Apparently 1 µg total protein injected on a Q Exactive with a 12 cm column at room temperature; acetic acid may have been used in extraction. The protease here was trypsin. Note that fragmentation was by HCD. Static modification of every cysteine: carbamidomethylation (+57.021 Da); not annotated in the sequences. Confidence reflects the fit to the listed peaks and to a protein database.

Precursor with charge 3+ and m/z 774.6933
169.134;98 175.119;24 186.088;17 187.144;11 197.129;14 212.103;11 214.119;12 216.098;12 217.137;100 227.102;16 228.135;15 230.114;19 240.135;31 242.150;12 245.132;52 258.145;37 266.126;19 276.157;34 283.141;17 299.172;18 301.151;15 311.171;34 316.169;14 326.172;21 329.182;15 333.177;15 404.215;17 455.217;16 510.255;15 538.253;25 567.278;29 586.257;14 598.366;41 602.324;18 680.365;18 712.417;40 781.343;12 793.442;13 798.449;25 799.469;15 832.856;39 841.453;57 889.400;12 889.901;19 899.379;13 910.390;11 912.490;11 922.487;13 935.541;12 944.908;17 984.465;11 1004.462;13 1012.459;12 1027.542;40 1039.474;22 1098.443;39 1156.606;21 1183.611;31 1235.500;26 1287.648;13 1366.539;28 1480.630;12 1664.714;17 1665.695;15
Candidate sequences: {"IMATQIGQIMHGMEQDFDEK": "99%"}
Mods: none
Elemental formula: C98H156N26O33S3
Observed mass: 2321.058 Da
Cleavage: one end was not made by the enzyme
Stretches of unproven order: I1-M2, T4-Q5, G7-I9, G12-M13, Q15-D16, F17-D18, E19-K20
Peak annotations:
169.134;98[n/a] 175.119;24[n/a] 186.088;17[n/a] 187.144;11[n/a] 197.129;14[n/a] 212.103;11[n/a] 214.119;12[n/a] 216.098;12[n/a] 217.137;100[a2] 227.102;16[n/a] 228.135;15[n/a] 230.114;19[n/a] 240.135;31[n/a] 242.150;12[n/a] 245.132;52[b2] 258.145;37[y2-H2O] 266.126;19[n/a] 276.157;34[y2] 283.141;17[int(ATQ-H2O)] 299.172;18[int(QIG)] 301.151;15[int(ATQ)] 311.171;34[n/a] 316.169;14[b3] 326.172;21[n/a] 329.182;15[n/a] 333.177;15[n/a] 404.215;17[n/a] 455.217;16[n/a] 510.255;15[n/a] 538.253;25[y4] 567.278;29[n/a] 586.257;14[n/a] 598.366;41[n/a] 602.324;18[n/a] 680.365;18[n/a] 712.417;40[n/a] 781.343;12[y6] 793.442;13[n/a] 798.449;25[n/a] 799.469;15[n/a] 832.856;39[y14^2] 841.453;57[n/a] 889.400;12[y15^2] 889.901;19[y15^2 M+1] 899.379;13[n/a] 910.390;11[y7] 912.490;11[n/a] 922.487;13[n/a] 935.541;12[n/a] 944.908;17[y16-NH3^2] 984.465;11[n/a] 1004.462;13[n/a] 1012.459;12[n/a] 1027.542;40[n/a] 1039.474;22[y18^2] 1098.443;39[y9] 1156.606;21[n/a] 1183.611;31[n/a] 1235.500;26[y10] 1287.648;13[n/a] 1366.539;28[y11] 1480.630;12[n/a] 1664.714;17[y14] 1665.695;15[n/a]